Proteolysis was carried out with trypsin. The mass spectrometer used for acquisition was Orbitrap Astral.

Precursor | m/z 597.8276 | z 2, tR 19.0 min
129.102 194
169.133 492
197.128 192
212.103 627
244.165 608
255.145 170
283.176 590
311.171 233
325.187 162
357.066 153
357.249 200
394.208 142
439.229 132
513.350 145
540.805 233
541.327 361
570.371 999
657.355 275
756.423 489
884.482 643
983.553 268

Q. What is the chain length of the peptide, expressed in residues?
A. It has 12 residues.

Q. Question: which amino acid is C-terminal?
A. Lysine, written K.

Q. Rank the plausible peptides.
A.
1. GGPVQVNGELPK	almost certain, 99%

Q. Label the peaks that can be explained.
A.
y8 884.482
b3 212.103
y2 244.165
a4 283.176
internal PV-CO 169.133
y7 756.423
y6 657.355
y9 983.553
b4 311.171
y10++ 540.805
y3 357.249
y1-H2O 129.102
internal PV 197.128
internal PVQ 325.187
b5 439.229

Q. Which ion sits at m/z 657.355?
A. m/z 657.355 is labelled y6, which refers to the last 6 residues (NGELPK), charge 1+.